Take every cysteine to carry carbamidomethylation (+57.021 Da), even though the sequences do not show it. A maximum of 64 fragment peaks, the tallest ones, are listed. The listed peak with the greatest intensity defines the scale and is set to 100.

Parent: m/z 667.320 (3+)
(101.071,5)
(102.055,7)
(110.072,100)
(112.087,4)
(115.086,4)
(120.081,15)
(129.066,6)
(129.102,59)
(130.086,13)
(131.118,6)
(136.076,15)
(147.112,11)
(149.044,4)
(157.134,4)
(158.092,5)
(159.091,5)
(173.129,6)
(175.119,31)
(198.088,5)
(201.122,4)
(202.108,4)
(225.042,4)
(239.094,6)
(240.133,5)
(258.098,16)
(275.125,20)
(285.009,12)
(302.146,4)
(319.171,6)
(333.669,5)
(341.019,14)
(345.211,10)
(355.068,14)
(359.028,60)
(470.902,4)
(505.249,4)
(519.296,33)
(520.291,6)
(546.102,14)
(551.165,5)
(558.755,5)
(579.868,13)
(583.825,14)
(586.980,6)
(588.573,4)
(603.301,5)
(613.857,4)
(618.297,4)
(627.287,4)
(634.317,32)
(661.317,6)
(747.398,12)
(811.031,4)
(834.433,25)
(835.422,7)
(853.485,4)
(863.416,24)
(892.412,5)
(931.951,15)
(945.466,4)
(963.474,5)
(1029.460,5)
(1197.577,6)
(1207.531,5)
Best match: HHKREDSFESLDSLGSR - strong, 90%
PTMs: none; Chemical formula: C83H130N28O30; Monoisotopic mass: 1998.9508 Da; Bond coverage: 10 of 16; Observed mass: 1998.938 Da; Order not shown by the fragments: K3-D6, S7-F8, S13-L14, G15-S16
Assignments:
immonium E: 102.055
immonium H: 110.072
immonium R-NH3: 112.087
immonium F: 120.081
y1-NH3: 158.092
int SL-CO: 173.129
y1: 175.119
int SL: 201.122
b2: 275.125
y3-NH3: 302.146
y3: 319.171
y5: 519.296
b10^2: 627.287
y6: 634.317
parent-H2O^3: 661.317
y7: 747.398
y8: 834.433
y15^2: 863.416
y16^2: 931.951
y9-H2O: 945.466
y9: 963.474
y11: 1197.577

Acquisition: Taxon: Homo sapiens. Recorded for this sample: material: fibroblast cells; treatment: interleukin 1-beta; extract: nuclear protein fraction; method: data-dependent LC-MS/MS, Q Exactive, label-free. The protein sample was treated with trypsin for digestion. Fragmentation used: HCD.